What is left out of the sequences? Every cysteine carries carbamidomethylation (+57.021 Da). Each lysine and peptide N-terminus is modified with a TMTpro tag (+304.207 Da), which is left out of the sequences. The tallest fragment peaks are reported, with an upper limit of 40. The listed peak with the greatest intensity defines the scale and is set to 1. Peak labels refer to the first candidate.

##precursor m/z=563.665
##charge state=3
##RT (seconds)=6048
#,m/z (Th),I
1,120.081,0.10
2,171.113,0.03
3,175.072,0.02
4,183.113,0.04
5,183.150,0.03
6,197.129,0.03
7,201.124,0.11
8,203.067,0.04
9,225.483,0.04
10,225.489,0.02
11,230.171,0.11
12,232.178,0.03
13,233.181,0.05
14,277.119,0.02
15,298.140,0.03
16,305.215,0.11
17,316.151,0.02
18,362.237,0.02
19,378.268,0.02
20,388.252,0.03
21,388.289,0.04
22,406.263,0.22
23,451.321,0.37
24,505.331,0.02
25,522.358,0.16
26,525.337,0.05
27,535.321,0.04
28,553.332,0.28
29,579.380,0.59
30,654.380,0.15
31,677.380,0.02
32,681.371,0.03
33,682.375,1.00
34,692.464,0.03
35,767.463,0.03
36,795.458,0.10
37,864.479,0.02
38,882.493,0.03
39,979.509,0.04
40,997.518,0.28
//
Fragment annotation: y1 +K = 451.321, y2 +A = 522.358, y3 +G = 579.380, y4 +I = 692.464, b1 +T = 406.263, b2 +F = 553.332, b3 +E = 682.375, b4 +I = 795.458, b5 +S = 882.493, b6 +D = 997.518, y2-NH3 = 505.331, b2-H2O = 535.321, b5-H2O = 864.479, b6-H2O = 979.509, a1 = 378.268, a2 = 525.337, a3 = 654.380, a4 = 767.463, IG internal = 171.113, SD-CO internal = 175.072, IS-H2O internal = 183.113, IS internal = 201.124, SD internal = 203.067, FE internal = 277.119, ISD-H2O internal = 298.140, ISD internal = 316.151, imm F = 120.081, cleaved tag = 305.215
Leading candidate: TFEISDIGAK (confidence 99%)
Mods: only the fixed ones
Formula: C64[13C]14H127N13[15N]4O23
Calculated mass: 1687.9642 Da
Share of listed intensity explained: 90%
Backbone bonds with an ion: 9 of 9
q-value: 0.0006
From protein: Cochlin (Coch, A0ABK0LJ20)
Location: 421-430
Species: Rattus norvegicus
Neutral mass: 1687.973 Da
Residues the ladder does not order: none

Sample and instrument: The sample analysed here came from Rattus norvegicus. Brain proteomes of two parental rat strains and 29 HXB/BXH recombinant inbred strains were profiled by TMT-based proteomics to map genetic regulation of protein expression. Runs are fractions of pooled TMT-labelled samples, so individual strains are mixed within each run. Protease for the digest: trypsin. Instrument: Orbitrap Fusion; fragmentation: HCD.